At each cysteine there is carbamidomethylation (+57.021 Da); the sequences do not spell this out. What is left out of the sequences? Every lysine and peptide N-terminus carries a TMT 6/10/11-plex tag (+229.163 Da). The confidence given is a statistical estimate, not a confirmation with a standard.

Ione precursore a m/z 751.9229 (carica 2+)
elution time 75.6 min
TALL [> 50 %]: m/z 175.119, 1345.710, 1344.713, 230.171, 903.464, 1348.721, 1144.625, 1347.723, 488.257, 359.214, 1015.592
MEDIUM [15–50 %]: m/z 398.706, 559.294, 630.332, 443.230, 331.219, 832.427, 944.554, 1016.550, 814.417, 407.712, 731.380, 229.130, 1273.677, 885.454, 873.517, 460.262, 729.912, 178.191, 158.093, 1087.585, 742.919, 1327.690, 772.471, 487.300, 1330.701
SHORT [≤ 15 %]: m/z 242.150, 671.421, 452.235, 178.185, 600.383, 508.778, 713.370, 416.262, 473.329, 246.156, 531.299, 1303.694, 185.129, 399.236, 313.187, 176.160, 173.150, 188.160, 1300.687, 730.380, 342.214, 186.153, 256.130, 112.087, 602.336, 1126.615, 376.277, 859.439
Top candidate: EEAATTALAGLAR (near certain, 99%)
Elemental formula: C61[13C]4H112N17[15N]O22
Theoretical neutral mass: 1501.8303 Da
Bonds covered: 11 of 12
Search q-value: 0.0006
From protein: Multimerin-2 (MMRN2, Q9H8L6)
Position in protein: 687-699
Species: Homo sapiens
Measured neutral mass: 1501.831 Da
Order not shown by the fragments: G10-L11
Marked peaks: 112.087 imm(R-NH3), 158.093 y1-NH3, 175.119 y1, 185.129 int. AL, 229.130 y2-NH3, 230.171 cleaved tag, 242.150 int. LAG, 246.156 y2, 313.187 int. ALAG, 331.219 a1, 342.214 y3-NH3, 359.214 b1, 399.236 y4-NH3, 416.262 y4, 460.262 a2, 487.300 y5, 488.257 b2, 531.299 a3, 559.294 b3, 600.383 y6, 602.336 a4, 630.332 b4, 671.421 y7, 713.370 b5-H2O, 731.380 b5, 742.919 precursor-H2O++, 772.471 y8, 814.417 b6-H2O, 832.427 b6, 873.517 y9, 885.454 b7-H2O, 903.464 b7, 944.554 y10, 1015.592 y11, 1016.550 b8, 1087.585 b9

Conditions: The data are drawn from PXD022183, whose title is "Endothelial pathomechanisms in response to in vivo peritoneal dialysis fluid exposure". Origin (species): Homo sapiens. The sample was digested using trypsin. Instrument: Q Exactive, HCD.